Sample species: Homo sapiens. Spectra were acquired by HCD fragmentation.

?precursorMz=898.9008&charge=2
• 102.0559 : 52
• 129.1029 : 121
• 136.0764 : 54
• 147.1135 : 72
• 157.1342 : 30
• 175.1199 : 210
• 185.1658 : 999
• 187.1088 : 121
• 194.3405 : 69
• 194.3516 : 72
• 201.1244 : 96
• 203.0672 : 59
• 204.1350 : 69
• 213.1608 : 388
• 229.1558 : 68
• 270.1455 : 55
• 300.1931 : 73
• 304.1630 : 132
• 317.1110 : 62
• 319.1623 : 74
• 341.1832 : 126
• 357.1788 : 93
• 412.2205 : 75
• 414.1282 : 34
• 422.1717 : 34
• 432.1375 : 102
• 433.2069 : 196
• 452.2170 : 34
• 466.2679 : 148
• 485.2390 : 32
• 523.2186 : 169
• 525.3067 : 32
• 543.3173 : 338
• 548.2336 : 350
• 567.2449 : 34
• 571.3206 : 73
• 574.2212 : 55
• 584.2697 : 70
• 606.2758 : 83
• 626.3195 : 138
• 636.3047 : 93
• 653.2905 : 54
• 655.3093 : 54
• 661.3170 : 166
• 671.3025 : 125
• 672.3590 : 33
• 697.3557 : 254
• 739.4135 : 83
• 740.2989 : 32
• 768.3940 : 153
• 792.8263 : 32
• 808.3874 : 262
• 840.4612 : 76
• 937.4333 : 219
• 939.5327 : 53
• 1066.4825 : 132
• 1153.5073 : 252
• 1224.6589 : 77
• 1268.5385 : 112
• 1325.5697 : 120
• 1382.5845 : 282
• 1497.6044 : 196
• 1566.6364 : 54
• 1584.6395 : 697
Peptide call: VISDGGDSEQ(deam)FIDEER
Conf.: near certain, 99%
Modifications: deamidation on Q10
Molecular formula: C74H113N19O33
Intensity explained: 58%
Bonds covered: 13 of 15
Organism: Homo sapiens
Neutral mass: 1795.787 Da
Order not shown by the fragments: V1-I2
Matched peaks: 185.17 is a2, 1584.64 is y14, 213.16 is b2, 548.23 is y4, 1382.58 is y12, 808.39 is y6, 1153.51 is y9, 937.43 is y7, 175.12 is y1, 433.21 is y3, 1497.60 is y13, 661.32 is y5, 304.16 is y2, 1066.48 is y8, 1268.54 is y10, 201.12 is internal IS, 300.19 is b3, 317.11 is internal SDGG, 203.07 is internal SD, 1566.64 is y14-H2O, 102.06 is Imm-E, 792.83 is y14 2+, 740.30 is y13-H2O 2+